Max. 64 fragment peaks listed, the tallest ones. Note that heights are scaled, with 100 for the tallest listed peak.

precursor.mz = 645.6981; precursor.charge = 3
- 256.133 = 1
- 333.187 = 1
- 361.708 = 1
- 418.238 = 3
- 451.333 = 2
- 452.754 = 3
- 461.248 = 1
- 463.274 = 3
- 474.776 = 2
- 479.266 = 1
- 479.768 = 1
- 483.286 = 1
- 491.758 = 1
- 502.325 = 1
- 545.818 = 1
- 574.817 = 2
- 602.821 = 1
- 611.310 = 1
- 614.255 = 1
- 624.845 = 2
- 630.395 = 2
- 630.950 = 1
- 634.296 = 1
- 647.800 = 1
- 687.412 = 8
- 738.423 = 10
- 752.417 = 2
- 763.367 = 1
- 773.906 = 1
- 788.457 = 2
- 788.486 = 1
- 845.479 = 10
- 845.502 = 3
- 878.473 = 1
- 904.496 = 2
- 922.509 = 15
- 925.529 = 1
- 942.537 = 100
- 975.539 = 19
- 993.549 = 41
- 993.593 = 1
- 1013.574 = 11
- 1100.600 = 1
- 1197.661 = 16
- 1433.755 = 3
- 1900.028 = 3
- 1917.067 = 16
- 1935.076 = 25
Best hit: LQTRPAAPSAPGTGQLTLR
Estimated probability: 0.99
Molecular formula: C83H143N27O26
Calculated mass: 1934.0698 Da
Precursor error: +1.4 ppm
Matched intensity: 83%
Cleavages seen: 10 of 18
Species: Bos taurus
Observed mass: 1934.072 Da
Stretches of unproven order: L1-A7, T17-R19
Ion assignments:
y(4) 502.325
y(5) 630.395
y(6) 687.412
y(7) 788.457
y(8) 845.479
y(9) 942.537
y(10) 1013.574
y(11) 1100.600
y(12) 1197.661
b(7) 738.423
b(8)²⁺ 418.238
b(9) 922.509
b(10) 993.549
b(13)²⁺ 624.845
b(15) 1433.755
b(16)²⁺ 773.906
b(9)-H2O 904.496
b(9)-H2O²⁺ 452.754
b(10)-H2O 975.539
prec 1935.076

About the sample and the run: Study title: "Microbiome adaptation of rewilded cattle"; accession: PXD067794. Derived from Bos taurus. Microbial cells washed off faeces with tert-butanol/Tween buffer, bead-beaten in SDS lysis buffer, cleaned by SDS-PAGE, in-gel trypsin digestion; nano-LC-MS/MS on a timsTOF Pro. Recorded for this sample: material: feces; setting: rewilded free-ranging herd, forest and coastal foraging; extract: microbial cell protein, in-gel tryptic digest. The digesting enzyme was trypsin. Instrument: timsTOF Pro.